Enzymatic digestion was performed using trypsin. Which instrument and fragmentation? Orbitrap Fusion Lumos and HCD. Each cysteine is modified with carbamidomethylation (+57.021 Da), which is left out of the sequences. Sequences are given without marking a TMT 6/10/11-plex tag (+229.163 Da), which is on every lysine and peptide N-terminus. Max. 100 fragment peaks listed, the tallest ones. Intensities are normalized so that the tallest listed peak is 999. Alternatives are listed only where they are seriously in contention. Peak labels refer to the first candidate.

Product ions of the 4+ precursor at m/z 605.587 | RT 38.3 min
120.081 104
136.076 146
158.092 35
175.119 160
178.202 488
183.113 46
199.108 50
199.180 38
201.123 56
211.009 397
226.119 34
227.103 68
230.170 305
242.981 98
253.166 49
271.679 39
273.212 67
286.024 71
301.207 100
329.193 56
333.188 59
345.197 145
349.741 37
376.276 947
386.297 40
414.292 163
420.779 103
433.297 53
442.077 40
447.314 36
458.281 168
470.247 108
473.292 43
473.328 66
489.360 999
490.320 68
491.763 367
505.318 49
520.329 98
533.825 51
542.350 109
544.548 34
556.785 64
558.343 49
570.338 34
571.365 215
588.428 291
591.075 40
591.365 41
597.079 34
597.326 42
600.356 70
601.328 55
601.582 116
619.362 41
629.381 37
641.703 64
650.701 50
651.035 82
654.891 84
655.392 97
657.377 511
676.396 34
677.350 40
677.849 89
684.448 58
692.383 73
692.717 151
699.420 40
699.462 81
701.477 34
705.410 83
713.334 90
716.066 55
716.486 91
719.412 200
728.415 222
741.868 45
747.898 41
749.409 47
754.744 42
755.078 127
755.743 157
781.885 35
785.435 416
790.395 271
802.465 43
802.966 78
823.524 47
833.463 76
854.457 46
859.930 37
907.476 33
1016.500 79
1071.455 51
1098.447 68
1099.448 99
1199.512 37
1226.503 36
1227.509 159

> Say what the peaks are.
175.119 y1, 333.188 y3, 470.247 y4, 713.334 y6, 491.763 y8 2+, 677.350 y11 2+, 741.868 y12 2+, 790.395 y13 2+, 692.383 y17 3+, 345.197 b1, 458.281 b2, 571.365 b3, 684.448 b4, 420.779 b5 2+, 533.825 b7 2+, 654.891 b9 2+, 719.412 b10 2+, 650.701 b14 3+, 158.092 y1-NH3, 781.885 y13-NH3 2+, 859.930 y14-NH3 2+, 823.524 b5-NH3, 601.328 precursor-NH3 4+, 230.170 whole tag, 601.582 precursor-NH3 4+ 13C, 651.035 b14 3+ 13C, 655.392 b9 2+ 13C, 692.717 y17 3+ 13C

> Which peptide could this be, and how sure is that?
DILLRPELEELRNEHSAR (0.99)

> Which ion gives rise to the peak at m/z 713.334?
The annotation at m/z 713.334 is y6, which stands for the last 6 residues (NEHSAR), charge 1+.

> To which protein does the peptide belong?
NADH-cytochrome b5 reductase 3 (Cyb5r3, Q9DCN2), residues 215 to 232.

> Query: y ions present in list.
y1, y3, y4, y6, y8, y11, y12, y13 and y17.